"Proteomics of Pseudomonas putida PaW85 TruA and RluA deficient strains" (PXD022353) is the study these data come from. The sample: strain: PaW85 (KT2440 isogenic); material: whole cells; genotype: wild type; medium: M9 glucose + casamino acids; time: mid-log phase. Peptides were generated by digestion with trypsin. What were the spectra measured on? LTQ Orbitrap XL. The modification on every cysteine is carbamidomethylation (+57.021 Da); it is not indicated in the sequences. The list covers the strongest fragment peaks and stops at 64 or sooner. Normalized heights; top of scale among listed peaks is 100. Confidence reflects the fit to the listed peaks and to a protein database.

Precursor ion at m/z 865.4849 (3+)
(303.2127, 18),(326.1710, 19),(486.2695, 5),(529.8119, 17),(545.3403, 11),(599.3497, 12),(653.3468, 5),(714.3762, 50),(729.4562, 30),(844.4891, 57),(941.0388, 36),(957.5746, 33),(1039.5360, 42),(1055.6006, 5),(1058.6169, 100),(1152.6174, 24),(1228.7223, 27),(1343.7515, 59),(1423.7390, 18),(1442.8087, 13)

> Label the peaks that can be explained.
y2 +KR 303.21; y4 +LE 545.34; y6 +AL 729.46; y7 +D 844.49; y8 +L 957.57; y9 +T 1058.62; y9 2+ 529.81; y11 +GI 1228.72; y12 +D 1343.75; y13 +V 1442.81; y17 2+ 941.04; b5 486.27; b6 +L 599.35; b7 +D 714.38; b10 +PLD 1039.54; b11 +I 1152.62; b14 +VDG 1423.74; int. LDP 326.17; int. PLDIVD 653.35

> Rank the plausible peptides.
{"SKGNVLDPLDIVDGITLDALLEKR": "99%"}

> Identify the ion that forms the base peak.
It is y9 at m/z 1058.6169: the last 9 residues (TLDALLEKR), charge 1+.

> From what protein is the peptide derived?
Valine--tRNA ligase (valS, Q88P76), residues 555 to 578.

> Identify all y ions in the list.
y2, y4, y6, y7, y8, y9, y11, y12, y13 and y17.

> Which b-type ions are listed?
b5, b6, b7, b10, b11 and b14.